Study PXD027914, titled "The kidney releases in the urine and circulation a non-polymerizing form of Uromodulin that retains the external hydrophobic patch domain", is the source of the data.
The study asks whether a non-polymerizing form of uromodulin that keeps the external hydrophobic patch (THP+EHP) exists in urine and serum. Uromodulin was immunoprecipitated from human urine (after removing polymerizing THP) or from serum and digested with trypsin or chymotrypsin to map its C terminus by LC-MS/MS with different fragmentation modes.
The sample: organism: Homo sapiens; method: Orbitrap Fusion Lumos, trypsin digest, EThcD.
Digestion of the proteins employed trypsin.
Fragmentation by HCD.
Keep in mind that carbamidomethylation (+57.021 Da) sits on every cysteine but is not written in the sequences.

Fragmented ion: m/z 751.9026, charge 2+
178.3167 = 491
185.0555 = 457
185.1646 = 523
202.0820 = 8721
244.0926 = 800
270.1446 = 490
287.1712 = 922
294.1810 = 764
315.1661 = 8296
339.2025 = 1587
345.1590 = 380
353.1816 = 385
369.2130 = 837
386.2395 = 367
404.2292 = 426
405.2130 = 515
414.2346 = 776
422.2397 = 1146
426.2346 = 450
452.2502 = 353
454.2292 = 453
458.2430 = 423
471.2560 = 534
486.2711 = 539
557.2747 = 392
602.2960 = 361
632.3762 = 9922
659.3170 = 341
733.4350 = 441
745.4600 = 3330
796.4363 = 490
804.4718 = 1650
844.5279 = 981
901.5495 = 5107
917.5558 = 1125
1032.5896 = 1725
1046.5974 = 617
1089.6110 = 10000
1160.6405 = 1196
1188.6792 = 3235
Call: GADVNEIANAFLLR (confidence 90%)
Mods: none
Chemical formula: C66H107N19O21
Theoretical neutral mass: 1501.7889 Da
Precursor error: +1.2 ppm
Bonds covered: 6 of 13
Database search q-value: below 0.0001
Measured neutral mass: 1501.791 Da
Order not fixed by the main ion series: G1-D3, N9-R14
Assigned peaks: 244.0926 is b3 | 733.4350 is y6 | 804.4718 is y7 | 917.5558 is y8 | 1046.5974 is y9 | 1160.6405 is y10